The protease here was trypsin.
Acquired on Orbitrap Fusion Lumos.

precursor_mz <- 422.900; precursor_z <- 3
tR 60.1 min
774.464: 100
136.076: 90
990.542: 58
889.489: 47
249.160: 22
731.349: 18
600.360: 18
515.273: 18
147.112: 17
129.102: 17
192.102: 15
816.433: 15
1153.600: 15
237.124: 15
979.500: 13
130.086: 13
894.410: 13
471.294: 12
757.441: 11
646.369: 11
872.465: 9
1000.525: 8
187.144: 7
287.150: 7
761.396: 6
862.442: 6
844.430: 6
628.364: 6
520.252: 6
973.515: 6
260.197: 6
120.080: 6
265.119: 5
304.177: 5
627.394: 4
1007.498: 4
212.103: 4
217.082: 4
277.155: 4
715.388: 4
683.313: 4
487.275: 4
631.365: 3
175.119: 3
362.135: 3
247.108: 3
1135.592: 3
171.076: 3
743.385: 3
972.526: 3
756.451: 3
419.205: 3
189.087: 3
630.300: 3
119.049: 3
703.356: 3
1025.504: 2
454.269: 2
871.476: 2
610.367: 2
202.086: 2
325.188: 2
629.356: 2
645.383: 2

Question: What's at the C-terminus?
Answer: Lysine (K)

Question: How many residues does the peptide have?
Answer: It has 10 residues.

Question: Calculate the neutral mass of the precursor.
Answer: 1265.678 Da, where the mass equals 3 times (m/z − 1.00728).

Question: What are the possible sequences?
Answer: IYTDFRPNLK (prob. 99%)

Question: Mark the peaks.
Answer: 147.112: y1, 260.197: y2, 471.294: y4, 627.394: y5, 774.464: y6, 889.489: y7, 990.542: y8, 1153.600: y9, 277.155: b2, 1007.498: b8, 129.102: y1-H2O, 130.086: y1-NH3, 454.269: y4-NH3, 610.367: y5-NH3, 757.441: y6-NH3, 871.476: y7-H2O, 872.465: y7-NH3, 972.526: y8-H2O, 973.515: y8-NH3, 1135.592: y9-H2O, 249.160: a2, 979.500: a8, 189.087: TD-CO internal, 212.103: PN internal, 217.082: TD internal, 237.124: YT-CO internal, 247.108: YT-H2O internal, 265.119: YT internal, 304.177: FR internal, 325.188: PNL internal, 419.205: DFR internal, 515.273: FRPN internal, 520.252: TDFR internal, 120.080: imm F, 136.076: imm Y